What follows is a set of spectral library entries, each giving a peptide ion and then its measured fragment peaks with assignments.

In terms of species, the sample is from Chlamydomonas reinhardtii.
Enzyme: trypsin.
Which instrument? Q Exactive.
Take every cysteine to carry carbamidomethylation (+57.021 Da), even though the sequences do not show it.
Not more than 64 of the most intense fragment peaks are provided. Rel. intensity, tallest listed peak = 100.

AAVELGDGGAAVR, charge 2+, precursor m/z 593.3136
225.1270 9
227.0700 9
229.1190 10
242.1510 7 b3
311.2120 7
338.1790 7
339.2190 6
345.2220 8 y3
368.2150 6
371.2020 8 b4
385.2040 7
408.7160 9
412.2620 5
426.2030 11
429.1800 6
456.2780 7
464.2300 8 y10-NH3++
466.2700 8 b5-H2O
468.2640 11
484.2810 12 b5
488.2460 7
512.2620 7
515.3080 13
522.2880 8 y11++
529.7780 8
531.3070 9
531.3220 11
546.3610 15
574.7580 8
576.2270 8
576.7980 8
583.0670 10
584.3180 12 parent-H2O++
585.8240 14
595.8130 6
617.3290 6
618.3270 7
643.3600 7
645.3360 23 y7
649.2900 6
672.3250 6
685.3240 9 y8-NH3
698.2850 6
702.3540 100 y8
735.4010 7
757.6450 6
769.2950 10
784.4340 6
813.3740 6
815.4250 44 y9
816.4470 20
835.4490 5
861.3190 19
912.4560 5 b11
925.4470 5
926.4800 15 y10-H2O
927.3800 9
931.5040 6
944.4860 15 y10
945.4820 18
973.5200 12
983.4990 12
1017.4060 13
1041.4940 6
Match confidence: 99%

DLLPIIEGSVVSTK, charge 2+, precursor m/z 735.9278
228.2600 10
229.1210 13 b2
298.5280 15
327.1790 29
335.2010 31
336.1990 24
343.1960 13 internal-GSVV
414.2450 21
434.2610 15 y4
441.2620 9
456.2820 16
564.8740 9
565.3340 30 y11++
566.3680 18
568.2870 14
597.3210 49 internal-PIIEGS
599.7150 21
611.3410 13
612.8720 20 y12-H2O++
621.8700 23 y12++
677.3810 77 y7
696.3940 15
767.4670 22
806.4250 31 y8
854.4980 13
919.5100 65 y9
921.5260 14
1032.5959 30 y10
1129.6541 100 y11
1136.8660 7
Match confidence: 99%

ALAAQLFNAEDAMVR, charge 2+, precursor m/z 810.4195
243.1320 14
256.1690 23 b3
271.1400 17 internal-AAQ
273.1940 13
301.1310 18
327.2020 17 b4
367.2100 15
372.1180 11
406.2280 8
407.7460 7
410.2510 13
412.2230 8
415.2360 9
428.2710 15
434.2780 15
439.2410 11
443.2280 16
475.2580 9
476.2600 22 y4
478.2640 13
480.2860 13
481.2850 14
485.2910 10
499.2340 9
559.3590 9
568.3500 20 b6
591.2890 12 y5
600.2940 10
629.7950 11
638.3080 15 y11-H2O++
644.3940 7
646.2930 15
648.8240 13
656.8070 17
668.3400 10
674.8130 14
686.3090 15
687.3240 12
692.3000 10
718.3560 17 y13++
718.3900 13
720.3450 7 y6
721.3230 20
742.3920 10
759.3270 9
766.3890 23 y14-NH3++
791.3670 50 y7
801.3630 8
804.4400 11
879.3640 13
905.4170 66 y8
906.3970 9
916.3970 12
1052.4800 100 y9
1063.4540 8
1117.5900 9
1130.5341 8
1165.5590 11 y10
1166.5930 12
1275.6050 12 y11-H2O
1277.6021 10
1279.6169 8
1294.6290 15
1348.3740 9
Match confidence: 99%

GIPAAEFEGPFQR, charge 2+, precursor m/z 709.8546
445.2080 7
512.2870 6
547.2980 5 y4
576.2690 4 y10++
604.3280 20 y5
624.8080 100 y11++
625.8200 6
628.3110 1
645.2810 3
687.7900 7
702.3160 4
715.3520 4 y6-H2O
716.3670 6
797.3840 5 b8-H2O
815.3820 4 b8
875.3870 5
880.4310 22 y7
883.2230 3
903.9380 5
916.4730 5
940.4360 4
941.9040 7
973.4390 6
992.3620 5
1009.4550 5 y8
1080.5050 29 y9
1080.5360 8
1151.5490 3 y10
1155.1890 2
1249.6071 5
Match confidence: 99%

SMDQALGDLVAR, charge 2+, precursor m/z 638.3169
295.2660 25
334.1080 21 b3
345.1730 17
347.1340 5
391.9450 2
455.6230 15
456.2450 15
458.3140 23 y4
462.1740 15 b4
476.2500 18
515.1940 19 b5-H2O
533.1960 29 b5
547.2420 14
569.2400 10
573.3370 12 y5
573.3780 7
575.9780 23
582.3110 26
583.2410 7
613.2960 7
630.3560 100 y6
630.7990 25
631.3490 11
644.3940 19
664.3870 13
743.4430 79 y7
750.4240 9
773.4420 23
801.3000 11 b8-NH3
814.4830 65 y8
818.8690 11
819.3410 15
824.4670 11
845.4680 10
902.4710 4
917.3930 8
952.5120 11
957.0300 6
1025.5450 12
1047.5360 13
1057.5540 16 y10
1058.5770 15
1244.5770 15
Match confidence: 90%